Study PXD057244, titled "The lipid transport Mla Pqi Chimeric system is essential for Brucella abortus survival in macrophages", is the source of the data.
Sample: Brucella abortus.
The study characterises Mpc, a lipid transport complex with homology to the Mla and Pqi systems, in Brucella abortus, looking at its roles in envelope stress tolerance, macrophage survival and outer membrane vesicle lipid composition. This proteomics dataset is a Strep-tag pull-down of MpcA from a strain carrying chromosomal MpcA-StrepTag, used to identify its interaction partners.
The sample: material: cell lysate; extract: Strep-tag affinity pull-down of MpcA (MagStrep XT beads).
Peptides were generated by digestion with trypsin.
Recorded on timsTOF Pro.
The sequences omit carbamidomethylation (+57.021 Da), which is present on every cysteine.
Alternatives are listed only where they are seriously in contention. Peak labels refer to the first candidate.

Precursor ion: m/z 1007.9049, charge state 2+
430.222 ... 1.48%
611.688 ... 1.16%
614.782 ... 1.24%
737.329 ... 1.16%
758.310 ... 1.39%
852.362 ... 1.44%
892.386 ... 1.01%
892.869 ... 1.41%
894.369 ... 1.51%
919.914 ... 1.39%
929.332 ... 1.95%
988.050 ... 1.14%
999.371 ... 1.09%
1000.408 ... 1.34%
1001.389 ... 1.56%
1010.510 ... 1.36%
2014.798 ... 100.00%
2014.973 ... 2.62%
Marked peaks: {"y4+": 430.222, "y6+ +CF": 737.329, "y7+ +D": 852.362, "prec-NH3++": 999.371, "prec+": 2014.798}
Assignment: ACVNCEADKDDCFDPAK
Conf.: 60%